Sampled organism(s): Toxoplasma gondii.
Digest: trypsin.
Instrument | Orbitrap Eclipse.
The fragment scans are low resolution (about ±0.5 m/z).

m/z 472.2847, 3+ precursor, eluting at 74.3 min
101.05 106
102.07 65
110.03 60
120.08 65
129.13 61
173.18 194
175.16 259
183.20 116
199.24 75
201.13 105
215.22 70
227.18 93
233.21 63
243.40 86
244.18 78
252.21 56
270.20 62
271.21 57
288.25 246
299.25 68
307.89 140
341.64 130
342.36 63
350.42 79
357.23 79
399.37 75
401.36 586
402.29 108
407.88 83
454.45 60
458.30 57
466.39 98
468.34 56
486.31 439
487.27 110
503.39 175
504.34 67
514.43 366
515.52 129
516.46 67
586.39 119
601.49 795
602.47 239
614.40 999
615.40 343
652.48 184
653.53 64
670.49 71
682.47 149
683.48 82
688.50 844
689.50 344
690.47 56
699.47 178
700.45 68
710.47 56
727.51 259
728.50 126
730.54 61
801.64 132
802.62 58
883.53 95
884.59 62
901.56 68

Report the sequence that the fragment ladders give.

Converting the precursor at m/z 472.2847 (3+) to neutral mass gives 1413.832 Da.

Starting from water plus a proton (19.018), the y series reads from the C-terminus:
y1 175.16: +156.14 = R
y2 288.25: +113.09 = L/I
y3 401.36: +113.11 = L/I
y4 514.43: +113.07 = L/I
y5 601.49: +87.06 = S
y6 688.50: +87.01 = S
y7 801.64: +113.14 = L/I
Between the last y ion and the whole peptide (MH+): 613.20 = a gap that this step does not resolve

Start at 1.007 (a proton) and follow the b series from the N-terminus:
b(n) 357.23: +356.22 = a gap that this step does not resolve
b(n) 486.31: +129.08 = E
b(n) 614.40: +128.09 = K/Q
b(n) 727.51: +113.11 = L/I
b(n) 901.56: +174.05 = possibly S + S

These singly charged ions give only part of the sequence: <356.22>E(K/Q)LSSLLLR. L is written for L/I.

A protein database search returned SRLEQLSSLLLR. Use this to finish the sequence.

356.22 = SRL (calculated 356.217)
Its calculated mass is 1413.830 Da, and the precursor gives 1413.832.

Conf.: confident, 99%
Ion assignments: 175.16 (y1); 201.13 (y3^2+); 227.18 (b2-NH3); 288.25 (y2); 307.89 (b5^2+); 357.23 (b3); 401.36 (y3); 402.29 (y3 isotope); 407.88 (b7^2+); 458.30 (a4); 466.39 (precursor-H2O^3+); 468.34 (b4-H2O); 486.31 (b4); 487.27 (b4 isotope); 514.43 (y4); 515.52 (y4 isotope); 586.39 (y10^2+ or a5); 601.49 (y5); 602.47 (y5 isotope); 614.40 (b5); 615.40 (b5 isotope); 670.49 (y6-H2O); 688.50 (y6); 689.50 (y6 isotope); 710.47 (b6-NH3); 727.51 (b6); 728.50 (b6 isotope); 801.64 (y7); 802.62 (y7 isotope); 883.53 (b8-H2O); 884.59 (b8-H2O isotope); 901.56 (b8)